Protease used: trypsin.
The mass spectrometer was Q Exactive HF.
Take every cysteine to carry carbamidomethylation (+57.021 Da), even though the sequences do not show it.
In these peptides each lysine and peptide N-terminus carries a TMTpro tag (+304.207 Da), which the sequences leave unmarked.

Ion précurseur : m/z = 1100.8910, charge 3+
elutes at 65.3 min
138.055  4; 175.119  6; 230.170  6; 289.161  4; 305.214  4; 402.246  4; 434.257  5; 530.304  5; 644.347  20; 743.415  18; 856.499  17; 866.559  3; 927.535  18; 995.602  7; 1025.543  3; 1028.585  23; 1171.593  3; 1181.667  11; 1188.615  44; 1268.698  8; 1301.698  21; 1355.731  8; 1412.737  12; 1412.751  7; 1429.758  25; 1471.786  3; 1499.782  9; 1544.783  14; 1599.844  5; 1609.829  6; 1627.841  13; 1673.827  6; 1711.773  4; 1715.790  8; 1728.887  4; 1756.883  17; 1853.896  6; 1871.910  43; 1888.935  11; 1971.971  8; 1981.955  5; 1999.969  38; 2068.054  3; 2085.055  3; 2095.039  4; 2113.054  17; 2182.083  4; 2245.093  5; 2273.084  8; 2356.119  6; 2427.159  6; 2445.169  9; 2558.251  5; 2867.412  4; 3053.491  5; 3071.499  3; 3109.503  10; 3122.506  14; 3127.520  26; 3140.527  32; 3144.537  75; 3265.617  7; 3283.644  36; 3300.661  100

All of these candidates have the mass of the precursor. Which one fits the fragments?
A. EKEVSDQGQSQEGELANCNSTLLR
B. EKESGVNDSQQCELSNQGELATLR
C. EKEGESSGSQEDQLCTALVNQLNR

Answer: C

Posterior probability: 0.99
Fragment matches: 175.12 y1+, 289.16 y2+, 305.21 whole tag, 402.25 y3+, 434.26 b1+, 530.30 y4+, 644.35 y5+, 743.42 y6+, 856.50 y7+, 866.56 b2+, 927.54 y8+, 995.60 b3+, 1028.59 y9+, 1171.59 y10-NH3+, 1181.67 b5+, 1188.62 y10+, 1268.70 b6+, 1301.70 y11+, 1355.73 b7+, 1412.74 y12-NH3+, 1412.75 b8+, 1429.76 y12+, 1471.79 a9+, 1499.78 b9+, 1544.78 y13+, 1599.84 a10+, 1609.83 b10-H2O+, 1627.84 b10+, 1673.83 y14+, 1728.89 a11+, 1756.88 b11+, 1853.90 b12-H2O+, 1871.91 b12+, 1971.97 a13+, 1981.96 b13-H2O+, 1999.97 b13+, 2085.06 a14+, 2095.04 b14-H2O+, 2113.05 b14+, 2245.09 a15+, 2273.08 b15+, 2356.12 b16-H2O+, 2427.16 b17-H2O+, 2445.17 b17+, 2558.25 b18+, 2867.41 y23+, 3109.50 b23-NH3+, 3300.66 precursor+